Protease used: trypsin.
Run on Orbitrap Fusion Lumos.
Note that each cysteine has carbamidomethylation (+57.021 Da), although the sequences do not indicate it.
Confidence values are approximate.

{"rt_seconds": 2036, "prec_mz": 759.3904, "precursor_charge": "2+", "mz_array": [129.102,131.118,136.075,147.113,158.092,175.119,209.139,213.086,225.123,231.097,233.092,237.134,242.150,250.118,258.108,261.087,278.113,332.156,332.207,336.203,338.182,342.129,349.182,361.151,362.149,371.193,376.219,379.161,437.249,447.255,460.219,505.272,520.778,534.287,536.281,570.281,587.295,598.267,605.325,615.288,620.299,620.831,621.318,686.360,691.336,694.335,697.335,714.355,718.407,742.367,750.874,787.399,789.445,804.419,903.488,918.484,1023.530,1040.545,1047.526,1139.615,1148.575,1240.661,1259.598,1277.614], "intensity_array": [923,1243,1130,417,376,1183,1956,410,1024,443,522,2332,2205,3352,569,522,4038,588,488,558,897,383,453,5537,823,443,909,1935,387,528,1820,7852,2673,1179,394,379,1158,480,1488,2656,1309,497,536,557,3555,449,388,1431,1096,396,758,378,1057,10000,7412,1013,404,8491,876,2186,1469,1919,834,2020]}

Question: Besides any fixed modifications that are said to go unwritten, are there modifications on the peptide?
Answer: No reportable modification.

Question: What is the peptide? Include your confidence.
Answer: NYTVHVLADGVSSR 0.99

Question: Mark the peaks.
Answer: 804.419 (y8); 1040.545 (y10); 505.272 (y5); 903.488 (y9); 361.151 (b3-H2O); 278.113 (b2); 691.336 (y7); 250.118 (a2); 520.778 (y10++); 615.288 (b5); 237.134 (int(VH)); 1139.615 (y11); 209.139 (int(VH-CO)); 379.161 (b3); 1240.661 (y12); 460.219 (b4-H2O); 714.355 (b6); 620.299 (y6); 175.119 (y1); 587.295 (a5); 136.075 (immonium Y); 338.182 (int(TVH)); 750.874 (precursor-NH3++); 332.156 (y3-NH3); 336.203 (int(VHV)); 686.360 (a6); 261.087 (b2-NH3); 620.831 (y12++); 598.267 (b5-NH3); 349.182 (y3); 697.335 (b6-NH3); 437.249 (int(TVHV)); 787.399 (y8-NH3); 158.092 (y1-NH3)

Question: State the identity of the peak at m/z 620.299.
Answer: m/z 620.299, ion y6, the last 6 residues (DGVSSR), charge 1+.

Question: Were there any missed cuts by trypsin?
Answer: No, none.